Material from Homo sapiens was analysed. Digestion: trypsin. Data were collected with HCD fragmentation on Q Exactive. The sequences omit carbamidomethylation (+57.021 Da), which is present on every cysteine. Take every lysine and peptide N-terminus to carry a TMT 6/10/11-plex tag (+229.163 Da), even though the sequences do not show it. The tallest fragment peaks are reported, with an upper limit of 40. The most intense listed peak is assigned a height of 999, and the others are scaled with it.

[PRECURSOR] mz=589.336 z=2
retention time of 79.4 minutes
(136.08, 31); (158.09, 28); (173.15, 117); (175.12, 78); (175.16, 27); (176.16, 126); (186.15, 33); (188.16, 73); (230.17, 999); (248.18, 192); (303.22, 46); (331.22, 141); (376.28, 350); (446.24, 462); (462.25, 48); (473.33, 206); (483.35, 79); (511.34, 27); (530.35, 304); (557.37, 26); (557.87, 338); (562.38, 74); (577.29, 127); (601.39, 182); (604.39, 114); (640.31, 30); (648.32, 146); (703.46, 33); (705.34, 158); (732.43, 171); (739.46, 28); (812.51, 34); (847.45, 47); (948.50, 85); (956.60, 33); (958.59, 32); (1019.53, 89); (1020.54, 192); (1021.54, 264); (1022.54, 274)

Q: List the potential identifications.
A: TDMAGPK (0.99)

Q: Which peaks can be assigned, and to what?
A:
whole tag 230.17
a1 303.22
b1 331.22
y1 376.28
b2 446.24
y2 473.33
y3 530.35
b3 577.29
y4 601.39
b4 648.32
b5 705.34
y5 732.43
y6 847.45

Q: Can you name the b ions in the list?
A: b1, b2, b3, b4 and b5.

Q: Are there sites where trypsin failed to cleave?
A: No missed sites.